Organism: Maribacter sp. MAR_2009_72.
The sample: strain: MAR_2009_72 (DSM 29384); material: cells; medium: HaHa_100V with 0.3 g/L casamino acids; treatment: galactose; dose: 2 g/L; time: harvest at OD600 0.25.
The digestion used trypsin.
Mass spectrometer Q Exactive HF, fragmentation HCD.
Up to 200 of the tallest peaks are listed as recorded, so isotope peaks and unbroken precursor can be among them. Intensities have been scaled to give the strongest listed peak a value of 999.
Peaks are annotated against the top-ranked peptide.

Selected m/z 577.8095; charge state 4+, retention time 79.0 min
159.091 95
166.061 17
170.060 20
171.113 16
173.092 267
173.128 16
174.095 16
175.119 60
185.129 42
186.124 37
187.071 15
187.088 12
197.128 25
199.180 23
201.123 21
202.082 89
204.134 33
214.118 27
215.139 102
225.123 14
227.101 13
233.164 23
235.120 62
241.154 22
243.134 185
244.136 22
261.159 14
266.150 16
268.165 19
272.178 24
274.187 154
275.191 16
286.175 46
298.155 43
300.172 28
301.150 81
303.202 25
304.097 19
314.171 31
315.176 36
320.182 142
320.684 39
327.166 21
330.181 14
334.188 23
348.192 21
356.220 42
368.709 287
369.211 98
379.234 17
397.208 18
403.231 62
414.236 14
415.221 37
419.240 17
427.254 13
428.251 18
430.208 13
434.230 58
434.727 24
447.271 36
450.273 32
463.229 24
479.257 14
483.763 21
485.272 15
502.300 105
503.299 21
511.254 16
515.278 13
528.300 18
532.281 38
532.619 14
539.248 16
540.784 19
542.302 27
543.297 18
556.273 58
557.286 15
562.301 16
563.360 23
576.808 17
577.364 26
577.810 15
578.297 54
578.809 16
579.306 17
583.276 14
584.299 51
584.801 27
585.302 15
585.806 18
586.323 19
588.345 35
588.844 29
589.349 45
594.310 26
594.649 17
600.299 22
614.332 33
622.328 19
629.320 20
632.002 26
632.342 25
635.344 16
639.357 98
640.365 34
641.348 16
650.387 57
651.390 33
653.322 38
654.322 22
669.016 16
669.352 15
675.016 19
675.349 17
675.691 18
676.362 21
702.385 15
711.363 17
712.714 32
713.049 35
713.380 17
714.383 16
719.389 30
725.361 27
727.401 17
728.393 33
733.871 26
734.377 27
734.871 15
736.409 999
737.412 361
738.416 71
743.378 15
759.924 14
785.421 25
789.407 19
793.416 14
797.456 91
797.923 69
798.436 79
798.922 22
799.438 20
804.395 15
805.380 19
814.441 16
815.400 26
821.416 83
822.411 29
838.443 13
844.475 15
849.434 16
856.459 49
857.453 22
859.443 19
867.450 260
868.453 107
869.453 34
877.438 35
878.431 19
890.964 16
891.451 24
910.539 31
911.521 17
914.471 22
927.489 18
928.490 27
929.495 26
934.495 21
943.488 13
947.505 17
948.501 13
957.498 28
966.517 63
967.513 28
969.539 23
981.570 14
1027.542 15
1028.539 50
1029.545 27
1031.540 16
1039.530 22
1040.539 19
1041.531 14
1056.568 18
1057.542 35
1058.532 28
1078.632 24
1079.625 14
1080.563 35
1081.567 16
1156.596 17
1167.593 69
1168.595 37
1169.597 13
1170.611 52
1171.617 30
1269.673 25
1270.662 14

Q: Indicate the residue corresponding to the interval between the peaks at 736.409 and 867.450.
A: The spacing of 131.041 matches methionine (M), whose residue mass is 131.040.

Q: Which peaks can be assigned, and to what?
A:
m/z 175.119: y1+ +R
m/z 274.187: y2+ +V
m/z 403.231: y3+ +E
m/z 502.300: y4+ +V
m/z 639.357: y5+ +H
m/z 320.182: y5++
m/z 736.409: y6+ +P
m/z 368.709: y6++
m/z 867.450: y7+ +M
m/z 434.230: y7++
m/z 966.517: y8+ +V
m/z 483.763: y8++
m/z 1080.563: y9+ +N
m/z 540.784: y9++
m/z 1167.593: y10+ +S
m/z 584.299: y10++
m/z 676.362: y12++ +AL
m/z 733.871: y13++ +D
m/z 797.923: y14++ +K
m/z 532.281: y14+++
m/z 890.964: y15++ +W
m/z 594.310: y15+++
m/z 947.505: y16++ +L
m/z 632.002: y16+++
m/z 675.016: y17+++ +E
m/z 712.714: y18+++ +L
m/z 173.092: b2+ +TA
m/z 286.175: b3+ +L
m/z 415.221: b4+ +E
m/z 528.300: b5+ +L
m/z 957.498: b8+ +WKD
m/z 479.257: b8++
m/z 1028.539: b9+ +A
m/z 485.272: y4-NH3+
m/z 622.328: y5-NH3+
m/z 719.389: y6-NH3+
m/z 849.434: y7-H2O+
m/z 725.361: y13-NH3++
m/z 789.407: y14-NH3++
m/z 268.165: b3-H2O+
m/z 397.208: b4-H2O+
m/z 577.810: precursor++++
m/z 173.128: int. LS-CO
m/z 185.129: int. AL
m/z 186.124: int. NV-CO
m/z 187.071: int. DA
m/z 201.123: int. LS
m/z 202.082: int. SN
m/z 214.118: int. NV
m/z 215.139: int. LE-CO
m/z 225.123: int. LE-H2O
m/z 235.120: int. PH
m/z 243.134: int. LE
m/z 272.178: int. LW-CO
m/z 300.172: int. LW
m/z 301.150: int. SNV
m/z 314.171: int. ALE
m/z 334.188: int. PHV
m/z 356.220: int. LEL
m/z 414.236: int. LSNV
m/z 427.254: int. ALEL
m/z 428.251: int. KDAL
m/z 430.208: int. WKD
m/z 463.229: int. PHVE
m/z 562.301: int. PHVEV
m/z 159.091: immonium W
m/z 174.095: b2+ isotope
m/z 244.136: int. LE isotope
m/z 275.191: y2+ isotope
m/z 320.684: y5++ isotope
m/z 369.211: y6++ isotope
m/z 434.727: y7++ isotope
m/z 503.299: y4+ isotope
m/z 532.619: y14+++ isotope
m/z 584.801: y10++ isotope
m/z 585.302: y10++ 2nd isotope
m/z 585.806: y10++ 3rd isotope
m/z 594.649: y15+++ isotope
m/z 632.342: y16+++ isotope
m/z 640.365: y5+ isotope
m/z 675.349: y17+++ isotope
m/z 713.049: y18+++ isotope
m/z 713.380: y18+++ 2nd isotope
m/z 734.377: y13++ isotope
m/z 737.412: y6+ isotope
m/z 738.416: y6+ 2nd isotope
m/z 868.453: y7+ isotope
m/z 869.453: y7+ 2nd isotope
m/z 967.513: y8+ isotope
m/z 1029.545: b9+ isotope
m/z 1081.567: y9+ isotope
m/z 1168.595: y10+ isotope
m/z 1169.597: y10+ 2nd isotope

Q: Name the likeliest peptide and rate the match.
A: {"TALELWKDALSNVMPHVEVR": "99%"}

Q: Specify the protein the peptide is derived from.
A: Small ribosomal subunit protein uS7 (rpsG, A0A1H4N8S9, Maribacter dokdonensis), residues 59 to 78; the same sequence is also encoded elsewhere (other genes: 1).

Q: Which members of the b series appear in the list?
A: b2, b3, b4, b5, b8 and b9.

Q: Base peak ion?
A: Identity of m/z 736.409: y6+ - the last 6 residues (PHVEVR), charge 1+.

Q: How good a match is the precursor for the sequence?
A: From the calculated m/z, 577.8084, an error of +1.9 ppm follows.